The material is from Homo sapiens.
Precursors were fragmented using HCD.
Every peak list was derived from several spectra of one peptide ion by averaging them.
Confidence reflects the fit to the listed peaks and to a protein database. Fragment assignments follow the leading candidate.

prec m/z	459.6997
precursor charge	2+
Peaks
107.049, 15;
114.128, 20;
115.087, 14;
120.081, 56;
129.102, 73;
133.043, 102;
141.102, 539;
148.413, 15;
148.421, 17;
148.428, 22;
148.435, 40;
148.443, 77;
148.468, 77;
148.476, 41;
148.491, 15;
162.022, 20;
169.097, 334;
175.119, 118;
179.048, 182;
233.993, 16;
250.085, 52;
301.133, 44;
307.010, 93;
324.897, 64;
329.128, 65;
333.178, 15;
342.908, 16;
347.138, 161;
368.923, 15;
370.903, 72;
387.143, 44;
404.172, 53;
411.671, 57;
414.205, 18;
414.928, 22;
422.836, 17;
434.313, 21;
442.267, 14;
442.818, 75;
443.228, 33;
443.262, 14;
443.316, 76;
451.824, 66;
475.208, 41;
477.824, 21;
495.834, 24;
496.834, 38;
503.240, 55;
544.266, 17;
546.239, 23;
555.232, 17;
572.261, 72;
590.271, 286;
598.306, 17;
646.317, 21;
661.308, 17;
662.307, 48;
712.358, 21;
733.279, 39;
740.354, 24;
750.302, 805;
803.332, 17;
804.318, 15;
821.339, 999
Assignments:
- y1 +C[Carbamidomethyl], 179.048
- y2 +A, 250.085
- y3 +P, 347.138
- y4 +R, 503.240
- y5 +S, 590.271
- y6 +C[Carbamidomethyl], 750.302
- y7 +A, 821.339
- b2 +PA, 169.097
- b3 +C[Carbamidomethyl], 329.128
- b5 +SR, 572.261
- b7 +PA, 740.354
- y6-NH3, 733.279
- y7-H2O, 803.332
- y7-NH3, 804.318
- b5-NH3, 555.232
- a2, 141.102
- a3, 301.133
- a5, 544.266
- a7, 712.358
- internal C[Carbamidomethyl]SR, 404.172
- internal AC[Carbamidomethyl]SR, 475.208
- imm C(cam), 133.043
Top hit: PAC[Carbamidomethyl]SRPAC[Carbamidomethyl]
ID confidence: secure, 99%
Runners-up: none
PTMs: carbamidomethylation on C3 and carbamidomethylation on C8
Elemental formula: C35H59N13O12S2
Monoisotopic mass: 917.3848 Da
Backbone bonds with an ion: 7 of 7